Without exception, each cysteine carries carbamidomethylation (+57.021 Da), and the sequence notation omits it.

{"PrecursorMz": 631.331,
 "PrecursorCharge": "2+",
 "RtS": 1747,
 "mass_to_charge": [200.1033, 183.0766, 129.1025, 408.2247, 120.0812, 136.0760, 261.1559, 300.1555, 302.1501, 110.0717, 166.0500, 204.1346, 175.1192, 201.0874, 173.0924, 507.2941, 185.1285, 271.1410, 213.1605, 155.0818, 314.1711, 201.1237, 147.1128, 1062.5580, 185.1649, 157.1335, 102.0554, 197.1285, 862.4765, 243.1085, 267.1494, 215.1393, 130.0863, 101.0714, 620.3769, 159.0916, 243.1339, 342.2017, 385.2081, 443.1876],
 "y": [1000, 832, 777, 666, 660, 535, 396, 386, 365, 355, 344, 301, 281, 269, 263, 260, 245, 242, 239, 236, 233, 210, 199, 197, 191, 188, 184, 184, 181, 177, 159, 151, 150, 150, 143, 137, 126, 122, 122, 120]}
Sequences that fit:
* AQAEGGQIVFGGK (99%)
Modifications: none | Elemental formula: C55H88N16O18 | Calculated mass: 1260.6463 Da | Bonds covered: 9 of 12 | Residues the ladder does not order: A1-Q2, G5-Q7
What each peak is:
imm Q	101.07
imm E	102.06
imm F	120.08
y1-H2O+	129.10
y1-NH3+	130.09
y1+	147.11
internal AE-CO	173.09
b2-NH3+	183.08
internal IV-CO	185.16
b2+	200.10
internal AE	201.09
y2+	204.13
internal IV	213.16
internal GGQ	243.11
y3+	261.16
b3+	271.14
y4+	408.22
y5+	507.29
y6+	620.38
y9+	862.48
y11+	1062.56

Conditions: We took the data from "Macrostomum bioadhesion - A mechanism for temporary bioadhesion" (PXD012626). The sample analysed here came from Macrostomum lignano. Experimental condition: strain: DV1. Protein cleavage by trypsin. The fragmentation method was HCD, and the measurements were made on Q Exactive.